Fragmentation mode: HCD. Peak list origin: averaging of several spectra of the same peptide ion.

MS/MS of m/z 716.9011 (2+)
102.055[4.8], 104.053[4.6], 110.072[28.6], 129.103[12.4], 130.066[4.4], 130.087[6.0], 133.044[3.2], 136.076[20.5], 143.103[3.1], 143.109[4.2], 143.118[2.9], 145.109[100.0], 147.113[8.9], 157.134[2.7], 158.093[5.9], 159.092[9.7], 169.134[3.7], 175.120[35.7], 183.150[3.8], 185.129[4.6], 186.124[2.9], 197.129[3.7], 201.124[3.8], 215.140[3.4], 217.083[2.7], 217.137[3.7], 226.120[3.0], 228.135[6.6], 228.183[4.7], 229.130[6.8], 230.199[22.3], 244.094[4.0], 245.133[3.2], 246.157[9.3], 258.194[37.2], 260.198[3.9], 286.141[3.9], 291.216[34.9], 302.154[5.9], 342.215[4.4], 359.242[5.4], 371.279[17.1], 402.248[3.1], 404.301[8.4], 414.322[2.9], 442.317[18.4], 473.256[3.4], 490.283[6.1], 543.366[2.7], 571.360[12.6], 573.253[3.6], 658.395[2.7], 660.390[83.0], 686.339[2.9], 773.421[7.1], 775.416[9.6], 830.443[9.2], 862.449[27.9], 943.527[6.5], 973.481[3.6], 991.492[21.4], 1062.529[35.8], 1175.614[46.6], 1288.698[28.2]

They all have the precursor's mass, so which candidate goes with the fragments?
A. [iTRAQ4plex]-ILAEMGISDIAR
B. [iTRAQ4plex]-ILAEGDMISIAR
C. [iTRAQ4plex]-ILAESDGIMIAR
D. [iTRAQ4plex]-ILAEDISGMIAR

Best fit: C

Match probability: 99%
Assigned peaks: 175.120 y_1, 246.157 y_2, 359.242 y_3, 490.283 y_4, 660.390 y_6, 775.416 y_7, 862.449 y_8, 991.492 y_9, 1062.529 y_10, 1175.614 y_11, 258.194 b_1, 371.279 b_2, 442.317 b_3, 571.360 b_4, 658.395 b_5, 773.421 b_6, 830.443 b_7, 943.527 b_8, 158.093 y_1-17, 229.130 y_2-17, 342.215 y_3-17, 473.256 y_4-17, 973.481 y_9-18, 230.199 a_1, 414.322 a_3, 543.366 a_4, 157.134 LA-28 internal, 185.129 LA internal, 217.083 ES internal, 217.137 IM-28 internal, 245.133 IM internal, 286.141 DGI internal, 302.154 GIM internal, 102.055 immonium E, 104.053 immonium M, 145.109 whole tag